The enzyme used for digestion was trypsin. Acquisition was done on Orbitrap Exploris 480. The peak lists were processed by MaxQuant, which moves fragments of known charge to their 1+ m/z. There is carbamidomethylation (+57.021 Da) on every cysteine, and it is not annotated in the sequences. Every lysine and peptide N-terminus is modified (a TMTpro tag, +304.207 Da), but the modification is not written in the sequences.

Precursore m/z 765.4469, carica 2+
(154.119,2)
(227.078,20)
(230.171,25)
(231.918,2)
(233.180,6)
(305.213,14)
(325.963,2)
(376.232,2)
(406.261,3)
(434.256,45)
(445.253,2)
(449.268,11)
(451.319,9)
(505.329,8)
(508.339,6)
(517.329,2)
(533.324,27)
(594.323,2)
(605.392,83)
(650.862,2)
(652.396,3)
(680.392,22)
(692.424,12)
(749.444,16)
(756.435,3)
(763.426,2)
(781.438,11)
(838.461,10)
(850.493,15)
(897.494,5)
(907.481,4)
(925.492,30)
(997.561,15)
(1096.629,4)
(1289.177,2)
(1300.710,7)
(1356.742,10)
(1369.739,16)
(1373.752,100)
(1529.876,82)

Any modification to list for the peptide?
Modifications to report: none.

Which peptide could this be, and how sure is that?
1. EVFTGSPGK | high, 99%

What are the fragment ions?
451.319 → y1 +K
508.339 → y2 +G
605.392 → y3 +P
692.424 → y4 +S
749.444 → y5 +G
850.493 → y6 +T
997.561 → y7 +F
1096.629 → y8 +V
434.256 → b1 +E
533.324 → b2 +V
680.392 → b3 +F
781.438 → b4 +T
838.461 → b5 +G
925.492 → b6 +S
763.426 → b4-H2O
907.481 → b6-H2O
406.261 → a1
505.329 → a2
652.396 → a3
897.494 → a6
756.435 → precursor-H2O²⁺
1529.876 → precursor
305.213 → cleaved tag

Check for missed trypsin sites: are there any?
There are none.

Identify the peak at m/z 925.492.
The m/z 925.492 peak is b6, meaning the first 6 residues (EVFTGS), charge 1+.